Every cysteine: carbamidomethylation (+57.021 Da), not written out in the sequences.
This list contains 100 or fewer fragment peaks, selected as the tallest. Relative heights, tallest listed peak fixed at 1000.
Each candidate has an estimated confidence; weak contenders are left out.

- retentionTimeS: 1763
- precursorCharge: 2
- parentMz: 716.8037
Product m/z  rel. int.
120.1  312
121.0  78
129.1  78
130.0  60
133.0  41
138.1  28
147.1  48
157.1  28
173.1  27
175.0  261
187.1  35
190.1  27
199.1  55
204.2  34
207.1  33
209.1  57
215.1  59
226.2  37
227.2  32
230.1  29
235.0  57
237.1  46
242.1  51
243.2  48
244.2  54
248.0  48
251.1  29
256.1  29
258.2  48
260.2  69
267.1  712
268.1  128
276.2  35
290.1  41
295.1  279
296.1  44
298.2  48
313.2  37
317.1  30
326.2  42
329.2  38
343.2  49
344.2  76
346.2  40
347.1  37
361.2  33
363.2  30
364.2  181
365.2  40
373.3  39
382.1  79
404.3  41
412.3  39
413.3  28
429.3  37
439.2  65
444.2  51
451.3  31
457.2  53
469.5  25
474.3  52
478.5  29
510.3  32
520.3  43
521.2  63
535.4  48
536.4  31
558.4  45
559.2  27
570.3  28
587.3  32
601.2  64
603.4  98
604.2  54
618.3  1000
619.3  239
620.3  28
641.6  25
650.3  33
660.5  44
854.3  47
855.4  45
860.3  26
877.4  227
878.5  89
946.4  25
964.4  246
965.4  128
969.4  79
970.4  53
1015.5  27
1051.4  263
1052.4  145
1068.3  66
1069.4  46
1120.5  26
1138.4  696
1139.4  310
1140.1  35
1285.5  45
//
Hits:
#1 FFSSSCVPCADR [very strong, 99%]
Mods: only the fixed ones
Chemical formula: C60H89N17O20S2
Calculated mass: 1431.5911 Da
Precursor mass error: +1.2 ppm
Backbone bonds with an ion: 10 of 11
Measured neutral mass: 1431.593 Da
Peak assignments:
y1: 175.0
y2: 290.1
y3: 361.2
y4: 521.2
y5: 618.3
y7: 877.4
y8: 964.4
y9: 1051.4
y10: 1138.4
y11: 1285.5
b2: 295.1
b3: 382.1
y1-H2O: 157.1
y3-H2O: 343.2
y3-NH3: 344.2
y5-NH3: 601.2
y8-H2O: 946.4
y10-H2O: 1120.5
b3-H2O: 364.2
a2: 267.1
b3-H2O M+1: 365.2
y5 M+1: 619.3
y7 M+1: 878.5
y8 M+1: 965.4
y9 M+1: 1052.4
y10 M+1: 1139.4

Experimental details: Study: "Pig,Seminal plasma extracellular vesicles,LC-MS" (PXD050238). Material from Sus scrofa domesticus was analysed. Sample details: strain: Yorkshire; material: seminal plasma extracellular vesicles; extract: ultracentrifugation-isolated vesicles, urea lysis, FASP trypsin digest. Protease for the digest: trypsin. Mass spectrometer: Orbitrap Fusion. Fragmentation method: HCD. Low-resolution MS/MS; allow 0.5 m/z on fragment masses.